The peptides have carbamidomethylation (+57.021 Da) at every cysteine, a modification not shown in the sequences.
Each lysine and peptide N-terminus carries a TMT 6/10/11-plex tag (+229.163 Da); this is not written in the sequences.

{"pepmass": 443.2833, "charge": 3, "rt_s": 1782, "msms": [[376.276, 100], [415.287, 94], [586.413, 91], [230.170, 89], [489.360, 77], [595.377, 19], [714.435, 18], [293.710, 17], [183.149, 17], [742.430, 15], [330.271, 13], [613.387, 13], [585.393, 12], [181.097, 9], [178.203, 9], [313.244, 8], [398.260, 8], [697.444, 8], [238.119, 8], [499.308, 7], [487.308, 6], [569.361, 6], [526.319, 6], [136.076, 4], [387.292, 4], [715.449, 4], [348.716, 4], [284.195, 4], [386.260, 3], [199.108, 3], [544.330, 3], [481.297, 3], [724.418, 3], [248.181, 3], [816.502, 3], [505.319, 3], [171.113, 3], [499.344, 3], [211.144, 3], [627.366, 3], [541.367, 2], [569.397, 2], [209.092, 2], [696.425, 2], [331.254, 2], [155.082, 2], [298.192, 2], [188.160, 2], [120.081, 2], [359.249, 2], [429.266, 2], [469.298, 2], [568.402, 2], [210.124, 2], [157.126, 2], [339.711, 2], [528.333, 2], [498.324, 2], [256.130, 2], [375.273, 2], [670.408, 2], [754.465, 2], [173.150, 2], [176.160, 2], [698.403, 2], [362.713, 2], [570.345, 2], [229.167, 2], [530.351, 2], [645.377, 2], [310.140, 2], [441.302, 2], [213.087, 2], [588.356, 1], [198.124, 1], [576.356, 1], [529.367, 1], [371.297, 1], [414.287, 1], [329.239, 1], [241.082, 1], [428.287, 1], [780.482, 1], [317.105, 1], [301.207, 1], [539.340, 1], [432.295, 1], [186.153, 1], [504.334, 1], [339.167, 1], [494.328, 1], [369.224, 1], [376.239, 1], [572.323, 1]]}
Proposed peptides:
  AGLAAEPLK (prob. 0.50)
  AGLAEAPLK (prob. 0.20)
The peaks leave doubt about the order of one residue pair.
Observed mass: 1326.828 Da
Fragment assignments for the leading candidate: 171.113 (internal GL) | 183.149 (internal PL-28) | 211.144 (internal PL) | 230.170 (tag ion) | 293.710 (y3^2) | 301.207 (b1) | 359.249 (y1-17) | 376.276 (y1) | 429.266 (y6^2) | 489.360 (y2) | 505.319 (y8-18^2) | 568.402 (y3-18) | 585.393 (a5) | 586.413 (y3) | 595.377 (b5-18) | 613.387 (b5) | 697.444 (y4-18) | 714.435 (a6) | 715.449 (y4) | 724.418 (b6-18) | 742.430 (b6)

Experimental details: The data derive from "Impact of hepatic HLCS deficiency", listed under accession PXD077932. Derived from Mus musculus. The sample: run type: fraction series; material: liver; genotype: Hlcs floxed; time: 24 h fasted; tmt mix: eGFP-injected control and iCre-injected Hlcs liver knockout; fraction: 13. Digested with trypsin. Acquisition: HCD on Orbitrap Fusion Lumos.